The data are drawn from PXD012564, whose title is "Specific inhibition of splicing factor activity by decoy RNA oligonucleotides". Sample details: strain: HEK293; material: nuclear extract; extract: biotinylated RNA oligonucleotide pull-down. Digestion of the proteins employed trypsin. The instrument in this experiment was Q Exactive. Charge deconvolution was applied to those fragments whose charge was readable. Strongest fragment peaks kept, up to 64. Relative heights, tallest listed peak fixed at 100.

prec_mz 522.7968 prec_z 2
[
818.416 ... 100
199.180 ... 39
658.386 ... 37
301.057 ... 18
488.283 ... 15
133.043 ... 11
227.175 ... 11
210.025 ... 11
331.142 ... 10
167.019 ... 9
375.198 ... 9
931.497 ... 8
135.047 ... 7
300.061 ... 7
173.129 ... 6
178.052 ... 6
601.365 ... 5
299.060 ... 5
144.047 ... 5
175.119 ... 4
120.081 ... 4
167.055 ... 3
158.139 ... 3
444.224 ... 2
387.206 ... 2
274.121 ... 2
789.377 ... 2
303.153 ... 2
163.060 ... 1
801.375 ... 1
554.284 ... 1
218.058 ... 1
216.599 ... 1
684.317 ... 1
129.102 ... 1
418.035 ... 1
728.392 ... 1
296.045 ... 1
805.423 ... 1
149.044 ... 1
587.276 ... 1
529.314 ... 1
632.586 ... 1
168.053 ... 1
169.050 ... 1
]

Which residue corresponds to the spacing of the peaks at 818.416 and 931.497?
Observed difference: 113.081. Matching residue: leucine or isoleucine (L/I). Residue mass: 113.084.

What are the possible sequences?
{"LLC(cam)GLLAER": "confident, 99%"}

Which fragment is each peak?
133.04 is imm C(cam); 175.12 is y1; 199.18 is a2; 218.06 is int. C(cam)G; 227.18 is b2; 274.12 is int. LC(cam); 331.14 is int. LC(cam)G; 375.20 is y3; 387.21 is b3; 444.22 is b4; 488.28 is y4; 601.37 is y5; 658.39 is y6; 818.42 is y7; 931.50 is y8

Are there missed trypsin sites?
Zero missed sites.

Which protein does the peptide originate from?
Macrophage migration inhibitory factor (MIF, P14174), residues 79 to 87.

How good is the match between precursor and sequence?
-0.7 ppm, based on a calculated m/z of 522.7972.

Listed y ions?
y1, y3, y4, y5, y6, y7 and y8.